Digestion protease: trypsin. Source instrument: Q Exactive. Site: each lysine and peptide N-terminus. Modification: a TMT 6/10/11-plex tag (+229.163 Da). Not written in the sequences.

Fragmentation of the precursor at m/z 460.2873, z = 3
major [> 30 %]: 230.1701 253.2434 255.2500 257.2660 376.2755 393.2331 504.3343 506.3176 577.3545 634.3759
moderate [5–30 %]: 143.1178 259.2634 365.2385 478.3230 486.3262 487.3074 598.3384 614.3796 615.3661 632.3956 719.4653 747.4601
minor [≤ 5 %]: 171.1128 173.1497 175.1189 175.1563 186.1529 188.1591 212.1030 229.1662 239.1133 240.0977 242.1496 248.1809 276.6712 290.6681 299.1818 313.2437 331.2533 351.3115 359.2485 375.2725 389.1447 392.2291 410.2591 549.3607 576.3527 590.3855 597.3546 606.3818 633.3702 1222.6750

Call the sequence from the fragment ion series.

The precursor is at m/z 460.2873, its charge is 3+, and its neutral mass is 1377.840 Da.

y series, read from the C-terminus, starting from water plus a proton (19.018):
y1 376.2755: +357.2577 = K(+229.16)
y2 504.3343: +128.0588 = Q
y3 632.3956: +128.0613 = Q
Delta (MH+ - last y): 746.45 = a stretch of undetermined residues

b-ion ladder, read starting at the N-terminus, from a single proton (1.007):
b1 393.2331: +392.2258 = Y with the terminal +229.16
b2 506.3176: +113.0845 = L/I
b3 577.3545: +71.0369 = A
b4 634.3759: +57.0214 = G
b5 747.4601: +113.0842 = L/I
Difference between MH+ less water and the last b ion: 613.38 = a stretch of undetermined residues

The peptide in the match is YIAGLQQK, at 1377.839 Da by calculation. Telling L from I takes more than these masses.

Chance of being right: 0.99
Peak assignments:
b4: 634.3759
b1: 393.2331
b3: 577.3545
b2: 506.3176
tag ion: 230.1701
y1: 376.2755
y2: 504.3343
y2-NH3: 487.3074
y3-NH3: 615.3661
a1: 365.2385
a2: 478.3230
y3-H2O: 614.3796
a5: 719.4653
y2-H2O: 486.3262
b5: 747.4601
int GL-CO: 143.1178
y3: 632.3956
a4: 606.3818
a3: 549.3607
int LQ: 242.1496
int GL: 171.1128
y1-NH3: 359.2485